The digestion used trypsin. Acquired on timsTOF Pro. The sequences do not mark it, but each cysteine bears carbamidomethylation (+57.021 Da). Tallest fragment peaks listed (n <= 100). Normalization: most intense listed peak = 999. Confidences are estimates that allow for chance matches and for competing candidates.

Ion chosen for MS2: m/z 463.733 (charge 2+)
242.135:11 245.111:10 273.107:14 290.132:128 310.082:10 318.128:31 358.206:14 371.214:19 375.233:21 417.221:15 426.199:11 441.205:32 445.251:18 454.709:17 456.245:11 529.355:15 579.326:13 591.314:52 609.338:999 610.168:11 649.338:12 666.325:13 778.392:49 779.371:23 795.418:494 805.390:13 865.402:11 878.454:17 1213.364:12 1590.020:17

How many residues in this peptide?
7 amino acid residues.

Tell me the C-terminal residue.
Residue: arginine (R).

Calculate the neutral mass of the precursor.
925.451 Da, from (m/z − 1.00728) × 2.

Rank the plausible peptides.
{"MWFSSLR": 0.90}

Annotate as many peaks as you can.
y5	609.338
y6	795.418
a2	290.132
y5-H2O	591.314
y6-NH3	778.392
b2	318.128
y3	375.233
y3-NH3	358.206

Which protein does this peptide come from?
Uncharacterized protein (L914_09983, W2NAW2), residues 1 to 7 (other genes whose proteins hold it: 2).